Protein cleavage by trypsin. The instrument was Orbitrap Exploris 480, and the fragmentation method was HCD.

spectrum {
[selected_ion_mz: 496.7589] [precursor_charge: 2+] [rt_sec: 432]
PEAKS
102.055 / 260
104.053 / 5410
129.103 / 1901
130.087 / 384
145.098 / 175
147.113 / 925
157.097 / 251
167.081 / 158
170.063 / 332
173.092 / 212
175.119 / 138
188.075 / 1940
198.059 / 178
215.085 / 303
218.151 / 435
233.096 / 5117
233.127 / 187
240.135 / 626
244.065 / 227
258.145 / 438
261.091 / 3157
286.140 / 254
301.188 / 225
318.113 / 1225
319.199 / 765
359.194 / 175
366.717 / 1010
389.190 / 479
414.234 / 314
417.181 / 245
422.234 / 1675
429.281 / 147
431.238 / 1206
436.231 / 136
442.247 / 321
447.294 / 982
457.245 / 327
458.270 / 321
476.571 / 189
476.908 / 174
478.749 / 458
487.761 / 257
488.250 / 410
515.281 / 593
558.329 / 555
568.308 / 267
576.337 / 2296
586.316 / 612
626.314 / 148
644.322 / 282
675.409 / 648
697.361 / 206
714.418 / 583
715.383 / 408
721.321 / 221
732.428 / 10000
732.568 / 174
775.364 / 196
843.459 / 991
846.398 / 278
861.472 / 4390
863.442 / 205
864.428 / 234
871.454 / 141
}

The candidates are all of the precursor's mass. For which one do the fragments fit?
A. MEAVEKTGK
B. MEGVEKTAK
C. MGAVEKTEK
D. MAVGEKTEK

(B)

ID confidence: secure
Labelled peaks: 102.06 = Imm-E, 104.05 = Imm-M, 129.10 = y1-H2O, 130.09 = y1-NH3, 145.10 = internal TA-CO, 147.11 = y1, 157.10 = internal GV, 173.09 = internal TA, 218.15 = y2, 233.10 = a2, 240.14 = internal EK-H2O, 258.15 = internal EK, 261.09 = b2, 286.14 = internal EGV, 301.19 = y3-H2O, 318.11 = b3, 319.20 = y3, 359.19 = internal EKT, 366.72 = y7^2, 389.19 = a4, 414.23 = internal GVEK, 417.18 = b4, 422.23 = y8-H2O^2, 429.28 = y4-H2O, 431.24 = y8^2, 447.29 = y4, 488.25 = parent-NH3^2, 558.33 = y5-H2O, 576.34 = y5, 675.41 = y6, 714.42 = y7-H2O, 732.43 = y7, 775.36 = b7, 843.46 = y8-H2O, 861.47 = y8